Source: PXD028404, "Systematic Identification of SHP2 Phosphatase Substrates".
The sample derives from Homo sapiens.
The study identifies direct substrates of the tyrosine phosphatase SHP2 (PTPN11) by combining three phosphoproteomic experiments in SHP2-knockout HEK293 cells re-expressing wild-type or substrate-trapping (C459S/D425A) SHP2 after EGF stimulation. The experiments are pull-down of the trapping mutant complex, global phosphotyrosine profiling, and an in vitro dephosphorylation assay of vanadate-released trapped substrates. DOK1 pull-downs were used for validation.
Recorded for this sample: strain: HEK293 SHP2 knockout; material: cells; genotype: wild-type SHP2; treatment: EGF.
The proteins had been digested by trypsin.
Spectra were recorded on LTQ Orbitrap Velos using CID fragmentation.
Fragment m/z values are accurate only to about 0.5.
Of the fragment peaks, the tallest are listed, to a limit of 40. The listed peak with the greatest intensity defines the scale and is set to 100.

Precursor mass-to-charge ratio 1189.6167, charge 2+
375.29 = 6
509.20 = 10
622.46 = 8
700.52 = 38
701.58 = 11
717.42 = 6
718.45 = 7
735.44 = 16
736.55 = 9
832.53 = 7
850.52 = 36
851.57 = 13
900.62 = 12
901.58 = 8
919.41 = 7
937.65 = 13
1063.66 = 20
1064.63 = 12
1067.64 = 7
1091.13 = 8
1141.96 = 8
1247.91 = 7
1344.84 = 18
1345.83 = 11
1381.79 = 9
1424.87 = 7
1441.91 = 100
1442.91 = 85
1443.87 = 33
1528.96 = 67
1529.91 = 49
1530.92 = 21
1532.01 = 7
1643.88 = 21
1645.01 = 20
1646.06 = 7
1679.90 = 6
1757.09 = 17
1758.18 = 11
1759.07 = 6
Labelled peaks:
  375.29 y(3)
  700.52 y(6)
  900.62 y(8)
  1063.66 y(9)
  1247.91 y(11)
  1344.84 y(12)
  1441.91 y(13)
  1528.96 y(14)
  1643.88 y(15)
  1757.09 y(16)
  509.20 b(5)
  622.46 b(6)
  735.44 b(7)
  850.52 b(8)
  937.65 b(9)
  1424.87 y(13)-NH3
  717.42 b(7)-H2O
  718.45 b(7)-NH3
  832.53 b(8)-H2O
  701.58 y(6) 13C
  736.55 b(7) 13C
  851.57 b(8) 13C
  901.58 y(8) 13C
  1064.63 y(9) 13C
  1345.83 y(12) 13C
  1442.91 y(13) 13C
  1529.91 y(14) 13C
  1645.01 y(15) 13C
  1758.18 y(16) 13C
Best candidate: PGPQELLDSPPALYAEPLDSLR [99%]
PTMs: none
Chemical formula: C107H168N26O35
Calculated mass: 2377.2165 Da
Error: +1.0 ppm
Share of listed intensity explained: 84%
Source protein: Docking protein 1 (DOK1, Q99704)
Location: 283-304
Observed mass: 2377.219 Da
Peptide ends: one end was not made by the enzyme